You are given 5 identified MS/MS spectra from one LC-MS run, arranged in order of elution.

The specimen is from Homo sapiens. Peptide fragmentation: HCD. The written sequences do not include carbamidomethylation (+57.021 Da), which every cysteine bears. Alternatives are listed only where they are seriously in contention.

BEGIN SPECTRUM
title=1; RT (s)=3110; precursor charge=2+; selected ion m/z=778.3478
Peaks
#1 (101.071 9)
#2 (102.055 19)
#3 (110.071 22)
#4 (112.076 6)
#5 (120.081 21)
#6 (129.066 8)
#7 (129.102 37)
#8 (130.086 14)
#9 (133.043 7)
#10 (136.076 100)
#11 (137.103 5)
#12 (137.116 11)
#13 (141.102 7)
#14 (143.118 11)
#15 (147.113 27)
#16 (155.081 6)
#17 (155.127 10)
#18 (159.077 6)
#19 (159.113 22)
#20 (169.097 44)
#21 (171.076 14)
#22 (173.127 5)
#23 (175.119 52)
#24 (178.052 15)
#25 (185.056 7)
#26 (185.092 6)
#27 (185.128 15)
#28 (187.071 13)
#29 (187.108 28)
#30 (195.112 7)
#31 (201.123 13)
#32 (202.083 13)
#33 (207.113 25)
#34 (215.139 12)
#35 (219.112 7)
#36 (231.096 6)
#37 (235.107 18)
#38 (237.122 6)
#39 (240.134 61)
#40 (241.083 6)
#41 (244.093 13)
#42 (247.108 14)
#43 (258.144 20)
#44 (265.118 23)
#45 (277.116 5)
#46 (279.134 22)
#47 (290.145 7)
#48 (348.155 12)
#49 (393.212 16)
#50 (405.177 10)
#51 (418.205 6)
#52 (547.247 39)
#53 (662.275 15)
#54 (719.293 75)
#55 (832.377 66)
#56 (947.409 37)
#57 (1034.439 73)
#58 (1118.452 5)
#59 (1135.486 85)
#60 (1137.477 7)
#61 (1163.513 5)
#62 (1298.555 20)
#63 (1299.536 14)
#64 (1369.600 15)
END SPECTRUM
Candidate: VSAYTSDLGDENER (confident, 99%)
Molecular formula: C63H98N18O28; Calculated mass: 1554.6798 Da; Matched intensity: 67%; Protein: Serine hydrolase RBBP9 (RBBP9, O75884); Measured neutral mass: 1554.681 Da
Interpreted peaks: Y immonium (136.076); y10 (1135.486); y6 (719.293); y9 (1034.439); y7 (832.377); b3-H2O (240.134); y1 (175.119); b2-H2O (169.097); y4 (547.247); y8 (947.409); b2 (187.108); internal AY-CO (207.113); internal YT (265.118); a2 (159.113); y11 (1298.555); b3 (258.144); E immonium (102.055); internal AY (235.107); y12 (1369.600); y5 (662.275); internal YT-H2O (247.108); internal EN (244.093); internal SA (159.077); internal YT-CO (237.122); y3 (418.205); y10-NH3 (1118.452)

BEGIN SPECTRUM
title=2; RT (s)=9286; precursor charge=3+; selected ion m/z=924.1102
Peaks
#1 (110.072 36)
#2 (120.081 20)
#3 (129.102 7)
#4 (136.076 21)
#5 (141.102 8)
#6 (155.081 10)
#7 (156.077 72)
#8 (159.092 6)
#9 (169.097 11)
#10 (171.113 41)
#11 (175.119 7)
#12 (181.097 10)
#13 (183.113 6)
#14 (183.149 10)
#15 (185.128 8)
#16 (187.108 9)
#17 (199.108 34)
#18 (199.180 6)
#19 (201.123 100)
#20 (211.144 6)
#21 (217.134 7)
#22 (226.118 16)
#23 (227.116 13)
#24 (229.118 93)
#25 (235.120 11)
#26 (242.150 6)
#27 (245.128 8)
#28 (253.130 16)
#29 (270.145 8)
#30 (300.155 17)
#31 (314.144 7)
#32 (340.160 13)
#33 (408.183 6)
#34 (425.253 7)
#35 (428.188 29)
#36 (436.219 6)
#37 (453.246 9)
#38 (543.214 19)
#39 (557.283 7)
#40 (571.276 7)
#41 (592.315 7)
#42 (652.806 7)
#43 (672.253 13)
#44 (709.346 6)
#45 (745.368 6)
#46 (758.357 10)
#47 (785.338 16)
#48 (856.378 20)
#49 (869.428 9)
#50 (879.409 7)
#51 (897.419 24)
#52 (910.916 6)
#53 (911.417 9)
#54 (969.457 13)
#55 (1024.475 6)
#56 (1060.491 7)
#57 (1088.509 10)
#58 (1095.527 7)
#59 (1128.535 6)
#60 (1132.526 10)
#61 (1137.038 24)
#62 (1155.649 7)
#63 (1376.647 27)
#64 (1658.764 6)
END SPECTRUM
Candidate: DLAPTPGANLYGSHPFYLALEDGGSAH (confident, 99%)
Molecular formula: C125H180N32O40; Calculated mass: 2769.3035 Da; Matched intensity: 79%; Protein: Lysosomal alpha-glucosidase (GAA, P10253); Measured neutral mass: 2769.309 Da
Interpreted peaks: a2 (201.123); b2 (229.118); y1 (156.077); internal PT-CO (171.113); H immonium (110.072); internal PT (199.108); y5 (428.188); y13 (1376.647); y22(2+) (1137.038); Y immonium (136.076); y9 (856.378); F immonium (120.081); y6 (543.214); b3 (300.155); internal PGA (226.118); y8 (785.338); y7 (672.253); y2 (227.116); y10 (969.457); internal PGAN (340.160); internal HP (235.120); internal AP (169.097); internal PG (155.081); y11 (1132.526); y21(2+) (1088.509); internal PT-H2O (181.097); internal PGANL (453.246); y17(2+) iso1 (911.417); internal AP-CO (141.102); internal APT (270.145); internal PF (245.128); internal LA (185.128); internal PFYLA (592.315); internal PF-CO (217.134); y3 (314.144); y17(2+) (910.916); y19(2+) (1024.475)

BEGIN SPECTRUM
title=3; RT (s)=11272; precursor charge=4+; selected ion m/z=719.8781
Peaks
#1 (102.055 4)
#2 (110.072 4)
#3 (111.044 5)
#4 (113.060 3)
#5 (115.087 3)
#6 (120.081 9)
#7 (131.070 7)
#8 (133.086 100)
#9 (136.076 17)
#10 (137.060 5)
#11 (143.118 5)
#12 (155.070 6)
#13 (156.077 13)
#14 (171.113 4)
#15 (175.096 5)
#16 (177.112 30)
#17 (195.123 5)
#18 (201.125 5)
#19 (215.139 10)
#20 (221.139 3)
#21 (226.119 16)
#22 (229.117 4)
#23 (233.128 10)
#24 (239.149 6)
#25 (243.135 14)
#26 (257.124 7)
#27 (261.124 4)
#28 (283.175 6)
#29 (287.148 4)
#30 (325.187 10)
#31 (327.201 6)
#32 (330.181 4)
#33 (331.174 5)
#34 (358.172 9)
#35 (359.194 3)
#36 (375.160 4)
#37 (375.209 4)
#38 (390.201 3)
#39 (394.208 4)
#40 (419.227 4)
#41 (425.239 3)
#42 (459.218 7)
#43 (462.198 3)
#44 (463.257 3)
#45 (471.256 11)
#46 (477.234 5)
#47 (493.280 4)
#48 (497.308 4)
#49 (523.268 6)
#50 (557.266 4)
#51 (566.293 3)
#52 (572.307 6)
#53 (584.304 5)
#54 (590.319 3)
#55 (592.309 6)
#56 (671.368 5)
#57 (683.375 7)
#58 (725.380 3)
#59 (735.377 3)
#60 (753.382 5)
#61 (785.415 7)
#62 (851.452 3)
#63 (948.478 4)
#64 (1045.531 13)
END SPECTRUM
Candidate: LEFSIYPAPQVSTAVVEPYNSILTTH (confident, 99%)
Molecular formula: C133H202N30O41; Calculated mass: 2875.4644 Da; Matched intensity: 39%; Measured neutral mass: 2875.483 Da
Interpreted peaks: Y immonium (136.076); b2 (243.135); y1 (156.077); y9 (1045.531); y4 (471.256); a2 (215.139); internal PQV (325.187); F immonium (120.081); y3 (358.172); y7 (785.415); y2 (257.124); y9(2+) (523.268); b5-H2O (572.307); y6 (671.368); b6 (753.382); b4 (477.234); internal PQVSTA (584.304); E immonium (102.055); internal PAPQV (493.280); H immonium (110.072); y8 (948.478); internal PAPQ (394.208); b6-H2O (735.377); internal PYNS (462.198); b5 (590.319); internal VVEP (425.239); b3 (390.201); internal VSTA (359.194)

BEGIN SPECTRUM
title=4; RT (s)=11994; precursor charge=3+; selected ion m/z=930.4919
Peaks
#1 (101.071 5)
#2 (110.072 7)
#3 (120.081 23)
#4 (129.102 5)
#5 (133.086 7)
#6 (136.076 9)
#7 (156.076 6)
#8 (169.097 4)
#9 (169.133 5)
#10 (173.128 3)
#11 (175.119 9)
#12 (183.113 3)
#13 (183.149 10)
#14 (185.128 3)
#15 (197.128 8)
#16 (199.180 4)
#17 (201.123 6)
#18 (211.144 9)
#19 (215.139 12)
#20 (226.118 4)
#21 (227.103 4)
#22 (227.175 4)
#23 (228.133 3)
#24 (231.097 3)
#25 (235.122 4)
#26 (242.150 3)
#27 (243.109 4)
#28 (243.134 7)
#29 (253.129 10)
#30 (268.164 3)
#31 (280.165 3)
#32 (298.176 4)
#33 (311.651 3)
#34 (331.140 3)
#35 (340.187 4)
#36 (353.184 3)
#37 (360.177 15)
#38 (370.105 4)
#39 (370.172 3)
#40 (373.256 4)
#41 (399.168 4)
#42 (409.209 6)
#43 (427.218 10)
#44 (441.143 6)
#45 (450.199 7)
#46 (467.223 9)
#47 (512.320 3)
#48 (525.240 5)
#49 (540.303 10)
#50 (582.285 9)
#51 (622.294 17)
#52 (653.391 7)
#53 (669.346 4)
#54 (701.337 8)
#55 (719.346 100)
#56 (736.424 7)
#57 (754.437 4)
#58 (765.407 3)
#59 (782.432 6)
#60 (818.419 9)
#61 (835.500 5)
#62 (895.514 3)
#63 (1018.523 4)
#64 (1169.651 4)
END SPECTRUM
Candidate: EIPLSEILTVESAQNFSLVPPGTNPH (probable, 95%)
Molecular formula: C125H197N31O41; Calculated mass: 2788.4283 Da; Matched intensity: 74%; Protein: Serine/threonine-protein kinase D2 (PRKD2, Q9BZL6); Measured neutral mass: 2788.454 Da
Interpreted peaks: y7 (719.346); F immonium (120.081); y6 (622.294); y7(2+) (360.177); a2 (215.139); internal PLSE (427.218); y2 (253.129); b5 (540.303); internal IP-CO (183.149); internal PPGTN (467.223); y8 (818.419); internal IP (211.144); internal VP (197.128); y7-H2O (701.337); internal PLSEIL (653.391); H immonium (110.072); b2 (243.134); internal LS (201.123); y1 (156.076); b7 (782.432); Q immonium (101.071); internal VP-CO (169.133); y5 (525.240); a7 (754.437); internal IL-CO (199.180); y10 (1018.523); internal PLS (298.176); internal IL (227.175); b6 (669.346); internal QN (243.109); b3 (340.187); b8 (895.514); y6(2+) (311.651); internal PLS-H2O (280.165); internal LS-CO (173.128); internal LS-H2O (183.113); internal PPGT (353.184); internal PGTN (370.172)

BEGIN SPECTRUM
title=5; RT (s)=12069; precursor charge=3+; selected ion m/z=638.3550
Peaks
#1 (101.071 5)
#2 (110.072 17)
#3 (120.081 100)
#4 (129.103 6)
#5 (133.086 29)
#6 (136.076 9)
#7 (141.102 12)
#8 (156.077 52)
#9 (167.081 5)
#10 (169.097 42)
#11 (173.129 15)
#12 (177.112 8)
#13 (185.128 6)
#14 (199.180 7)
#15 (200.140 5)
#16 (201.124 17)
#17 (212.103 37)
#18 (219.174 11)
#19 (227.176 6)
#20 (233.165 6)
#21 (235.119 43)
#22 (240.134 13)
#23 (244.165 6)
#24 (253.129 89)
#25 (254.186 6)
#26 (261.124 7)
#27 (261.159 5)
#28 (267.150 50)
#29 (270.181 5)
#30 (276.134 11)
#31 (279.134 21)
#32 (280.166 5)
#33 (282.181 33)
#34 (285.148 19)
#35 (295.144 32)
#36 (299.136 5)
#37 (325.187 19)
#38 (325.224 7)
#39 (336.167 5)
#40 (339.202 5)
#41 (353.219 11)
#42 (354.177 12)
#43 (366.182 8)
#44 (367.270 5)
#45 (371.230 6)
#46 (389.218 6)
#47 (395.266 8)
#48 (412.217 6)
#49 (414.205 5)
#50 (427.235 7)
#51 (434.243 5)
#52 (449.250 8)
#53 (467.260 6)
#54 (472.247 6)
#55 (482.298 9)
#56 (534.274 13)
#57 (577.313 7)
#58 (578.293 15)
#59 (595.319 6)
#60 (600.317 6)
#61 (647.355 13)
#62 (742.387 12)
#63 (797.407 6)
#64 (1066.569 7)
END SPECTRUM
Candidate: FFAPAILSPNLFQLTPH (confident, 99%)
Molecular formula: C94H137N21O22; Calculated mass: 1912.0247 Da; Matched intensity: 79%; Protein: Ras GTPase-activating protein 3 (RASA3, Q14644); Measured neutral mass: 1912.043 Da
Interpreted peaks: F immonium (120.081); y2 (253.129); y1 (156.077); a2 (267.150); y2-H2O (235.119); internal AP (169.097); internal PN (212.103); internal PAI (282.181); b2 (295.144); internal PNL (325.187); internal LS (201.124); H immonium (110.072); internal LS-CO (173.129); y5-NH3 (578.293); b5 (534.274); internal APA (240.134); b6 (647.355); internal AP-CO (141.102); y3 (354.177); y6 (742.387); internal APAI (353.219); internal FQ (276.134); internal PAILS (482.298); b3 (366.182); y4-H2O (449.250); internal PAIL (395.266); internal IL-CO (199.180); y9 (1066.569); internal LFQ (389.218); y4 (467.260); internal AI (185.128); y5 (595.319); internal LSPN (412.217); internal PNLFQ (600.317); internal IL (227.176); internal LF-CO (233.165); internal SPN (299.136); Q immonium (101.071); internal LF (261.159); y3-H2O (336.167)